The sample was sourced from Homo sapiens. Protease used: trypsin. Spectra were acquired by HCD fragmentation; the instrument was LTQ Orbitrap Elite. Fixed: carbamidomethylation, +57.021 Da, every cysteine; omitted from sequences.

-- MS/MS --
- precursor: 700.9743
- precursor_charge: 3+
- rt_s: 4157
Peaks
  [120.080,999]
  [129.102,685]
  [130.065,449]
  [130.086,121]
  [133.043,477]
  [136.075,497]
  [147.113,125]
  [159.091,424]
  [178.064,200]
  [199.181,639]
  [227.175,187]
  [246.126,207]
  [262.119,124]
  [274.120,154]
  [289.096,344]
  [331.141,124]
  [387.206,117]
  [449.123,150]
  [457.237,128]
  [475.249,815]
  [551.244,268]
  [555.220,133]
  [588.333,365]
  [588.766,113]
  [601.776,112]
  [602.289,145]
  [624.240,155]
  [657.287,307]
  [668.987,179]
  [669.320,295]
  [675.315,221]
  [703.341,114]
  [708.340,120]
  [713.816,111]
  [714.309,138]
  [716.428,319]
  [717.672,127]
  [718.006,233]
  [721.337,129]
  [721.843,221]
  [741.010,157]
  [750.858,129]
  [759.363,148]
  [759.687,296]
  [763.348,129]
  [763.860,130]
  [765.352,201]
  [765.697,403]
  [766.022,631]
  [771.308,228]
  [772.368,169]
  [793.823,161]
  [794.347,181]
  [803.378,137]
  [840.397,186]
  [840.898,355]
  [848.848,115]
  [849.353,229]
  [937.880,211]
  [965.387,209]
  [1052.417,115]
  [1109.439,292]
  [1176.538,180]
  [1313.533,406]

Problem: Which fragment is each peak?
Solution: 624.240 y5 | 771.308 y6 +F | 965.387 y8 +GH | 1052.417 y9 +S | 1109.439 y10 +G | 555.220 y10^2+ | 1313.533 y12 +GF | 713.816 y13^2+ +L | 793.823 y14^2+ +C | 937.880 y16^2+ +CQ | 227.175 b2 +LL | 387.206 b3 +C | 848.848 y15-H2O^2+ | 849.353 y15-NH3^2+ | 657.287 b5-H2O | 199.181 a2 | 262.119 int GFG | 331.141 int CLG | 120.080 F immonium | 133.043 C(cam) immonium

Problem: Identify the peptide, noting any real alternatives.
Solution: LLCQCLGFGSGHFRCDSS (prob. 0.99)

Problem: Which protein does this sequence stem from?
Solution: Fibronectin (FN1, P02751), residues 2322 to 2339.

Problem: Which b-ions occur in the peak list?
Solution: b2 and b3.

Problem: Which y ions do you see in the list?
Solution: y5, y6, y8, y9, y10, y12, y13, y14 and y16.

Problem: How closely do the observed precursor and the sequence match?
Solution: Error +1.7 ppm vs. calculated m/z 700.9731.